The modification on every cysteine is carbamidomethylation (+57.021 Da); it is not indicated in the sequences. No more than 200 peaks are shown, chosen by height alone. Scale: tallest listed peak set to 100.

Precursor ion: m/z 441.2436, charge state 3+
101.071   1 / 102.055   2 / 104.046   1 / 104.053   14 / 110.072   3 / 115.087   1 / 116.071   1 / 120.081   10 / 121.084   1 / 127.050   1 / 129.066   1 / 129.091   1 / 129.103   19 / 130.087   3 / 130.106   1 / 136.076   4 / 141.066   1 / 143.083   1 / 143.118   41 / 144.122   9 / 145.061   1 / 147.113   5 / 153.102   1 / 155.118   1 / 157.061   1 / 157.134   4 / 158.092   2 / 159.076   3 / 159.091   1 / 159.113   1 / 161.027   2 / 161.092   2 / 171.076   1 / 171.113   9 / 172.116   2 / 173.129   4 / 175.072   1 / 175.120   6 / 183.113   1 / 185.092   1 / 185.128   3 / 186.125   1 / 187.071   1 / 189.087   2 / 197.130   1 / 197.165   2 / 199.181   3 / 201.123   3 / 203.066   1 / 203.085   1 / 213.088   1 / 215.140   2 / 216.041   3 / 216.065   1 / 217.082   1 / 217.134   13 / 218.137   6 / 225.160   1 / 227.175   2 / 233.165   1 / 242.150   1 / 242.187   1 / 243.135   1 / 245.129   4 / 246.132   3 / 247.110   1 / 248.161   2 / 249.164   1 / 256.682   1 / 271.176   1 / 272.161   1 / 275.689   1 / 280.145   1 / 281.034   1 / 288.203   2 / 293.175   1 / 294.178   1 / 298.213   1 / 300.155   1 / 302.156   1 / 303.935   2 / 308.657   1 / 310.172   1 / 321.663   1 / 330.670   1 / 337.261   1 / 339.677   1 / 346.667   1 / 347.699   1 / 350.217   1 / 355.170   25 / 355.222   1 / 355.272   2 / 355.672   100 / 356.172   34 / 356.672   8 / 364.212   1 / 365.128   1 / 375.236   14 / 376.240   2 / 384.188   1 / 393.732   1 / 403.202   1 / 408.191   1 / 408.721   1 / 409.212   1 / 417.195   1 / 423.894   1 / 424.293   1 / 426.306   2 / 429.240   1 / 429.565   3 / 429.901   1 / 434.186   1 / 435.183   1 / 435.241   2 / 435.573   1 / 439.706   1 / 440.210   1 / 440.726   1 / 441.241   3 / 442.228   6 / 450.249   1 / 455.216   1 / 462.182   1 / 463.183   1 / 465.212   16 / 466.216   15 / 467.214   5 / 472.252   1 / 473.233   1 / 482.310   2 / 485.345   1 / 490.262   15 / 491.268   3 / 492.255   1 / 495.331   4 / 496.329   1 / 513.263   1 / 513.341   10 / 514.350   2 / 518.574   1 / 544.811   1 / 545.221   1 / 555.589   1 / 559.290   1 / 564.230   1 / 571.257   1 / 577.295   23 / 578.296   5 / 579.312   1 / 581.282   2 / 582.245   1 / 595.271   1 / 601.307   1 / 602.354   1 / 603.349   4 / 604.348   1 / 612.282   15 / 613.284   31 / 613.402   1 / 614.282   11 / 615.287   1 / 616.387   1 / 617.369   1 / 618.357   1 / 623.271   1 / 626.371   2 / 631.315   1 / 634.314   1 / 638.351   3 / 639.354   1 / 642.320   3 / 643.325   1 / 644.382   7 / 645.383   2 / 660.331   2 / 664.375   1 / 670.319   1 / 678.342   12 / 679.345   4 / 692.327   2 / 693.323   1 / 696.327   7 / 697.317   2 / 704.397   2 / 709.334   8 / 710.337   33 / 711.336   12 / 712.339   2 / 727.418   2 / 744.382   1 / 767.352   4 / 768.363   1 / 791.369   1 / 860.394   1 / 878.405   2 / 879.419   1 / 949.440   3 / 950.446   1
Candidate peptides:
#1 KLIASMTSDSLR - 99%
Backbone bonds with an ion: 10 of 11; Protein match: Coagulation factor XIII A chain (F13a1, Q8BH61); Position in protein: 705-716; Residues the ladder does not order: K1-L2
Fragment assignments:
104.053,Imm-M
158.092,y(1)-17
175.120,y(1)
225.160,b(2)-17
242.187,b(2)
271.176,y(2)-17
272.161,internal-IAS
280.145,y(5)-18^2+
288.203,y(2)
298.213,internal-LIA
330.670,y(6)-18^2+
337.261,b(3)-18
339.677,y(6)^2+
355.272,b(3)
364.212,b(7)-18^2+
375.236,y(3)
376.240,y(3) iso1
403.202,internal-IASM
426.306,b(4)
435.241,parent-18^3+
435.573,parent-18^3+ iso1
441.241,parent^3+
472.252,y(4)-18
473.233,y(4)-17
485.345,a(5)
490.262,y(4)
491.268,y(4) iso1
495.331,b(5)-18
513.341,b(5)
514.350,b(5) iso1
559.290,y(5)-18
577.295,y(5)
578.296,y(5) iso1
616.387,a(6)
626.371,b(6)-18
644.382,b(6)
645.383,b(6) iso1
660.331,y(6)-18
678.342,y(6)
679.345,y(6) iso1
727.418,b(7)-18
791.369,y(7)-18
878.405,y(8)-18
949.440,y(9)-18
950.446,y(9)-18 iso1

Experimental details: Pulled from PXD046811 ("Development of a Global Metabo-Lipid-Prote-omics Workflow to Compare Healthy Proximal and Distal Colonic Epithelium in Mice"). Taxon: Mus musculus. Recorded for this sample: genotype: wild type; health: healthy. Proteolysis: trypsin. Spectra were acquired by HCD fragmentation; the instrument was Q Exactive HF-X.